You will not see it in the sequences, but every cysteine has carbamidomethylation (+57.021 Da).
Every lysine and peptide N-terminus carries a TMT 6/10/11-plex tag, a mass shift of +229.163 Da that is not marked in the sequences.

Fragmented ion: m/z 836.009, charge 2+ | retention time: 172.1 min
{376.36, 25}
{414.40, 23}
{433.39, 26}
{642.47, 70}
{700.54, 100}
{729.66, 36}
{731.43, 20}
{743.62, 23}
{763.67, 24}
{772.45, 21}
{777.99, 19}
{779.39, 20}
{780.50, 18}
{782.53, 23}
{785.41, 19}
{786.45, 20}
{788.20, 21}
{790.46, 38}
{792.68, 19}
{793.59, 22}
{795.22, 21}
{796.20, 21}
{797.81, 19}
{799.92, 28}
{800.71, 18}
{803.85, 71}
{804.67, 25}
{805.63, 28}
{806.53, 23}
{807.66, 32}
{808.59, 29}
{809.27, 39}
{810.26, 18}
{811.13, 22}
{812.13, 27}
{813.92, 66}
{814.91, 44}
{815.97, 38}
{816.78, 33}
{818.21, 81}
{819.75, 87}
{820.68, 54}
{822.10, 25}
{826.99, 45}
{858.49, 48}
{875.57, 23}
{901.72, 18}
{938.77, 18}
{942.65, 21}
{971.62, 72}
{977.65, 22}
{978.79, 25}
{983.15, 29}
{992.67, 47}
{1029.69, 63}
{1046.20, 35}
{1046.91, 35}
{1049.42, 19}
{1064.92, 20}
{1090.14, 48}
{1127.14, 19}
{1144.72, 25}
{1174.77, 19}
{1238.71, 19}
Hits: {"ALLDSELPAVGK": "near certain"}
PTMs: only the fixed ones
Termini: one end was not made by the enzyme
Order taken from the database: A1-L2, P8-V10
Ions assigned:
{376.36, 25} [y1]
{414.40, 23} [b2]
{433.39, 26} [y2]
{642.47, 70} [b4]
{700.54, 100} [y5]
{729.66, 36} [unknown]
{731.43, 20} [unknown]
{743.62, 23} [unknown]
{763.67, 24} [unknown]
{772.45, 21} [unknown]
{777.99, 19} [unknown]
{779.39, 20} [unknown]
{780.50, 18} [unknown]
{782.53, 23} [unknown]
{785.41, 19} [unknown]
{786.45, 20} [unknown]
{788.20, 21} [unknown]
{790.46, 38} [unknown]
{792.68, 19} [unknown]
{793.59, 22} [unknown]
{795.22, 21} [unknown]
{796.20, 21} [unknown]
{797.81, 19} [unknown]
{799.92, 28} [unknown]
{800.71, 18} [unknown]
{803.85, 71} [unknown]
{804.67, 25} [unknown]
{805.63, 28} [unknown]
{806.53, 23} [unknown]
{807.66, 32} [unknown]
{808.59, 29} [unknown]
{809.27, 39} [unknown]
{810.26, 18} [unknown]
{811.13, 22} [unknown]
{812.13, 27} [unknown]
{813.92, 66} [unknown]
{814.91, 44} [unknown]
{815.97, 38} [unknown]
{816.78, 33} [unknown]
{818.21, 81} [unknown]
{819.75, 87} [unknown]
{820.68, 54} [unknown]
{822.10, 25} [unknown]
{826.99, 45} [parent-H2O 2+]
{858.49, 48} [b6]
{875.57, 23} [unknown]
{901.72, 18} [unknown]
{938.77, 18} [unknown]
{942.65, 21} [y7]
{971.62, 72} [b7]
{977.65, 22} [unknown]
{978.79, 25} [unknown]
{983.15, 29} [unknown]
{992.67, 47} [unknown]
{1029.69, 63} [y8]
{1046.20, 35} [unknown]
{1046.91, 35} [unknown]
{1049.42, 19} [unknown]
{1064.92, 20} [unknown]
{1090.14, 48} [unknown]
{1127.14, 19} [unknown]
{1144.72, 25} [y9]
{1174.77, 19} [unknown]
{1238.71, 19} [b10]

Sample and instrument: The sample analysed here came from Mus musculus. Proteolytic enzyme: trypsin. MS instrument: Orbitrap Fusion Lumos | fragmentation: CID. Fragment tolerance: 0.5 m/z.